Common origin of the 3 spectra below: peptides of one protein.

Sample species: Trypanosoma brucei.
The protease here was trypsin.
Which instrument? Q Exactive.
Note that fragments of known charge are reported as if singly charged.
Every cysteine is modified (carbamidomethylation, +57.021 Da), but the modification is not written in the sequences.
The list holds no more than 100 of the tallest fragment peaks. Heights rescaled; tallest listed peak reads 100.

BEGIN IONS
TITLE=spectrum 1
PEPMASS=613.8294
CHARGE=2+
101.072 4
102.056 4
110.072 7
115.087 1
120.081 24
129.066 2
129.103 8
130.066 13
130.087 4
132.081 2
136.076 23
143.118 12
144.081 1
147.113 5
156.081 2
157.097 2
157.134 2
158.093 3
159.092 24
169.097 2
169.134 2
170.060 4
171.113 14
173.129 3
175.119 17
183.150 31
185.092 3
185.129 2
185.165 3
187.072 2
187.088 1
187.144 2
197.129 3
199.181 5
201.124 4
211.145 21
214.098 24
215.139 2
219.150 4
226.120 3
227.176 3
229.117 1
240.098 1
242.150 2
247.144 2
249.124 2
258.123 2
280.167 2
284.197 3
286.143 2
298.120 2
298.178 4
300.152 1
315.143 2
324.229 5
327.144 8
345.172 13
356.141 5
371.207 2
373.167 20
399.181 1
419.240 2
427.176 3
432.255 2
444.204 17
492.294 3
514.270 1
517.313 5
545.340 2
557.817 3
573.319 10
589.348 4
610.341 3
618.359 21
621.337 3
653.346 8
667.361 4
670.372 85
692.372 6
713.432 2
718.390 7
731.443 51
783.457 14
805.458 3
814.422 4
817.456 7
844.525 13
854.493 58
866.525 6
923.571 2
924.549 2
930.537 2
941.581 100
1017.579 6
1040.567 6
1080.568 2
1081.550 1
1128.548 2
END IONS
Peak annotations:
ion	m/z
y1	175.119
y5	573.319
y6	670.372
y7	783.457
y8	854.493
y9	1040.567
b2	373.167
b3	444.204
y1-NH3	158.093
y6-NH3	653.346
y8-NH3++	419.240
a2	345.172
int. WAL	371.207
imm W	159.092
Candidate peptides:
- WWALPPAMVR: 99%

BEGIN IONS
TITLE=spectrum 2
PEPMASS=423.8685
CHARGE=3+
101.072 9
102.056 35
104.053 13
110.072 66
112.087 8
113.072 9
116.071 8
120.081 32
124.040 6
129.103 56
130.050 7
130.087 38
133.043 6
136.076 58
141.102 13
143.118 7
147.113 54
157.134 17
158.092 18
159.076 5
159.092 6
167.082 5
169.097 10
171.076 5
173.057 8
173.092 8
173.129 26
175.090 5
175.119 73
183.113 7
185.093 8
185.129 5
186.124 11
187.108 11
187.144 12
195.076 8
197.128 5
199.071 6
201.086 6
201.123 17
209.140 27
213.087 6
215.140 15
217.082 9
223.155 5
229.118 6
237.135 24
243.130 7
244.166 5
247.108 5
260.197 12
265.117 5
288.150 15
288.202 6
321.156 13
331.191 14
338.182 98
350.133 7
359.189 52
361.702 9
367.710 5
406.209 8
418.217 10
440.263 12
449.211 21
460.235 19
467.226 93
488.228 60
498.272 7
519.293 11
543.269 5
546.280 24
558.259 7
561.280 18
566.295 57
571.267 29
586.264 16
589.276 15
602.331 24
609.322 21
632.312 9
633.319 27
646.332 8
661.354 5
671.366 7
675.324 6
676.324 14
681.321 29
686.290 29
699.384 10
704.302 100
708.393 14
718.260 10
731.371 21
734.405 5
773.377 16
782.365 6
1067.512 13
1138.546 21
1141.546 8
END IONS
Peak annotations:
ion	m/z
y1	175.119
y2	338.182
y3	467.226
y4	566.295
y5	681.321
y6	782.365
b2	288.150
b3	359.189
b4	488.228
b5	589.276
b6	704.302
y1-NH3	158.092
y2-NH3	321.156
y3-H2O	449.211
b5-H2O	571.267
b6-H2O	686.290
a3	331.191
a4	460.235
a5	561.280
int. AE-CO	173.092
int. TD-H2O	199.071
int. AE	201.086
int. VE-CO	201.123
int. TD	217.082
int. VE	229.118
imm E	102.056
imm M	104.053
imm R-NH3	112.087
imm Y	136.076
Candidate peptides:
- RMAETDVEYR: 99%

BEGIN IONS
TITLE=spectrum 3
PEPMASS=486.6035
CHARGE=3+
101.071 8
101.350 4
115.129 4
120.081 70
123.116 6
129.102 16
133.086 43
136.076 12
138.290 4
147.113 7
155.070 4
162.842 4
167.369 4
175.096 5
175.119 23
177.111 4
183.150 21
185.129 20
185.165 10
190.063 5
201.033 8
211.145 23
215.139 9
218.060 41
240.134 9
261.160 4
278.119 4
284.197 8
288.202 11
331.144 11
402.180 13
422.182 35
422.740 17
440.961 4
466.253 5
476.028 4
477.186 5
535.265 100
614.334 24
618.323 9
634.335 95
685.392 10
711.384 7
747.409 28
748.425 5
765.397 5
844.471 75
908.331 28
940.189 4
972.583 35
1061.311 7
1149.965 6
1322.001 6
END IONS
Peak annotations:
ion	m/z
y1	175.119
y3	422.182
y4	535.265
y5	634.335
y6	747.409
y7	844.471
y7++	422.740
b2	218.060
b3	331.144
b4	402.180
b6	614.334
b7	711.384
a2	190.063
int. LP-CO	183.150
int. LA	185.129
int. LP	211.145
int. LAV	284.197
Candidate peptides:
- GCLAVLPLVLCSR: 99%

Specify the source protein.
Paraflagellar rod component (Tb08.30K1.530, Q57TU7).

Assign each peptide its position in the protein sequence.
GCLAVLPLVLCSR (66-78), RMAETDVEYR (249-258), WWALPPAMVR (449-458).

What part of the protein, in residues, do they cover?
Coverage: 33 of 607 residues, 5%.